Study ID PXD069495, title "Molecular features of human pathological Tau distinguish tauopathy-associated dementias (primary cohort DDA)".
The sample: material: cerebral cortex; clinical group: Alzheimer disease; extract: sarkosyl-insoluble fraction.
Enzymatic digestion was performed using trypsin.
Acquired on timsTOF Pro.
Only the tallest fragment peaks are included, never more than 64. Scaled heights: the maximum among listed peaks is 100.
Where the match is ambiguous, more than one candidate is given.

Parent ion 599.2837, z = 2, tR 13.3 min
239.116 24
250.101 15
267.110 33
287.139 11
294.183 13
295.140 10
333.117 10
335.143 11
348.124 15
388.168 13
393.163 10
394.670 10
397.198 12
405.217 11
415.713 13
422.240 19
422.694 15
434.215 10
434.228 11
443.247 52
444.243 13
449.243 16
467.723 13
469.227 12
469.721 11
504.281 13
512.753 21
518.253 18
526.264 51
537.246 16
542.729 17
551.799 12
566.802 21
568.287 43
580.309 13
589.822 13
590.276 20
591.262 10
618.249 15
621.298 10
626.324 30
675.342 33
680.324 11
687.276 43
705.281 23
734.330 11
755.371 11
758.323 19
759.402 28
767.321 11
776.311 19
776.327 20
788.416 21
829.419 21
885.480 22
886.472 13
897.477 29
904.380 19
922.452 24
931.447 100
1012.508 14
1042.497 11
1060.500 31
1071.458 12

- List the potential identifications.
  {"HETSYSAQFK": "almost certain"}

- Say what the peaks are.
  931.447 is y8; 687.276 is b6-H2O; 267.110 is b2; 1060.500 is y9; 239.116 is a2; 705.281 is b6; 590.276 is precursor-H2O++; 776.327 is b7; 904.380 is b8; 758.323 is b7-H2O; 422.240 is y3; 618.249 is b5; 294.183 is y2; 415.713 is y7++; 580.309 is y5; 405.217 is y3-NH3; 1042.497 is y9-H2O

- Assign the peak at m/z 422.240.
  The ion y3 gives the peak at m/z 422.240; it corresponds to the last 3 residues (QFK), charge 1+.

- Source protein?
  Microtubule-associated protein 6 (MAP6, Q96JE9), residues 332 to 341.

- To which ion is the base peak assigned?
  Ion: y8. m/z: 931.447. Corresponds to the last 8 residues (TSYSAQFK), charge 1+.

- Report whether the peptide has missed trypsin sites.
  None were missed.